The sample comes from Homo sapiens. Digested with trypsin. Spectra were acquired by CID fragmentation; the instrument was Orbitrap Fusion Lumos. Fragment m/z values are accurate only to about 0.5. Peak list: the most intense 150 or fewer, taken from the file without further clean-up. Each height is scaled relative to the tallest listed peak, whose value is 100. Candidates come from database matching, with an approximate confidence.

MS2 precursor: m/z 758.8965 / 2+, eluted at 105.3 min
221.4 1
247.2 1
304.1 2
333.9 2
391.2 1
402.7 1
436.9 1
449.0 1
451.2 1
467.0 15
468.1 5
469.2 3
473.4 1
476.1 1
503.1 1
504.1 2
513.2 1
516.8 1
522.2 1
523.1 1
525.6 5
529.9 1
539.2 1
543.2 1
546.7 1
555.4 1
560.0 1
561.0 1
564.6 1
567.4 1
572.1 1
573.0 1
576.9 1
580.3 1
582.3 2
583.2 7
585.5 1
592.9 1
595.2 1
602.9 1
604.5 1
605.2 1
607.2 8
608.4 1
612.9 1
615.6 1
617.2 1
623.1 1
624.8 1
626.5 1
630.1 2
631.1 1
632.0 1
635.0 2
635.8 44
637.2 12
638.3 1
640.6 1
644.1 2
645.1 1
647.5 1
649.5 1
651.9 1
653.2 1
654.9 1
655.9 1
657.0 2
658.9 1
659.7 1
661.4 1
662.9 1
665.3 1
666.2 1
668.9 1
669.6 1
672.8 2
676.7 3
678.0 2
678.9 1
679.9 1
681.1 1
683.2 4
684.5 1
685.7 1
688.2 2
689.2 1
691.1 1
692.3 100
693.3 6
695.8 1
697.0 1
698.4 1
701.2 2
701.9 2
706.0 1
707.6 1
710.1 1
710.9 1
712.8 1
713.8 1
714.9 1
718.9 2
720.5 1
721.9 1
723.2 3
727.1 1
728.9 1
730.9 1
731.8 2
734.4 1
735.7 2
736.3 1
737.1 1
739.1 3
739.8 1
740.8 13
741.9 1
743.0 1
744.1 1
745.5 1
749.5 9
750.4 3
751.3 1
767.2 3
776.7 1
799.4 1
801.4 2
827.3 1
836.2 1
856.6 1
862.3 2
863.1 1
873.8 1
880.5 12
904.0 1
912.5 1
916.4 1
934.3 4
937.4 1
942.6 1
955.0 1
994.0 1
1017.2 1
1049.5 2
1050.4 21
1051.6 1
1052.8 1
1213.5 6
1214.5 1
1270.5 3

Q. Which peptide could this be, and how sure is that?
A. [TMTpro]-YDPSIGIYGLD (99%)

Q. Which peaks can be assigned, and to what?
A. 467.0 y_4; 637.2 y_6; 934.3 y_9; 1049.5 y_10; 583.2 b_2; 767.2 b_4; 880.5 b_5; 1050.4 b_7; 1213.5 b_8; 1270.5 b_9; 739.1 a_4; 638.3 y_6 M+1; 1051.6 b_7 M+1; 1214.5 b_8 M+1